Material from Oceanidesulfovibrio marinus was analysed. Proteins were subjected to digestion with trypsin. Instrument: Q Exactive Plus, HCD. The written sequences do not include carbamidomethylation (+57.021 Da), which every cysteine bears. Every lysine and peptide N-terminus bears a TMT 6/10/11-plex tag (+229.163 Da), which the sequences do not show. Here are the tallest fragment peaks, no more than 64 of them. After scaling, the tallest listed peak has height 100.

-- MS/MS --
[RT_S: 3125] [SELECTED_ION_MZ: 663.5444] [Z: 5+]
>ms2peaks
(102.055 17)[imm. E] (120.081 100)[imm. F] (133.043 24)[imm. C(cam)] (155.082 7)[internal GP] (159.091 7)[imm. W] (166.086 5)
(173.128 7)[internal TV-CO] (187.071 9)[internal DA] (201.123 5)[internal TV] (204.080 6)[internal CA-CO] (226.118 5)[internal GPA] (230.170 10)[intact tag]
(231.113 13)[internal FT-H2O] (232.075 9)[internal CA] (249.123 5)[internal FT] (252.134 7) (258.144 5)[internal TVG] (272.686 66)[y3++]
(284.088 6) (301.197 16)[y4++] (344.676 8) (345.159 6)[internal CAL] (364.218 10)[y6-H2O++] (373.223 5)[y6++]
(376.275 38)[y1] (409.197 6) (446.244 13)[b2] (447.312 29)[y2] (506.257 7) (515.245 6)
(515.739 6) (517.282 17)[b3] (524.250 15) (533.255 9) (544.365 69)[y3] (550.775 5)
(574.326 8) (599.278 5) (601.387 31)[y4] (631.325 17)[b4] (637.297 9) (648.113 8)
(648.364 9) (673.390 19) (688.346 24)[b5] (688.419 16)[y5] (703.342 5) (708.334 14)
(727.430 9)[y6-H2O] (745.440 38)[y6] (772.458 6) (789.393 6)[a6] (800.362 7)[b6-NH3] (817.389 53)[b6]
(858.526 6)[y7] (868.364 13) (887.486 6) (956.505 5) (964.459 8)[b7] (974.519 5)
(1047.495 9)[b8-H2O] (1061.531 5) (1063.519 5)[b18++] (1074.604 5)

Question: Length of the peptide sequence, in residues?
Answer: 28 residues long.

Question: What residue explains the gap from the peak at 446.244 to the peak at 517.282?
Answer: Difference 71.038, in line with alanine (A) (residue mass 71.037).

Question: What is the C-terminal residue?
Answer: Lysine, symbol K.

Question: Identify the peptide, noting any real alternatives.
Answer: TDANGEFTVGIPHAGWWGVCALGSGPAK 99%

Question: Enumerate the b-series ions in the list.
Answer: b2, b3, b4, b5, b6, b7 and b18.

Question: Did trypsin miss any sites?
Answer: Zero.

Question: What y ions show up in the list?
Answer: y1, y2, y3, y4, y5, y6 and y7.

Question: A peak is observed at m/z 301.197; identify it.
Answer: Ion: y4++. m/z: 301.197. Corresponds to the last 4 residues (GPAK), charge 2+.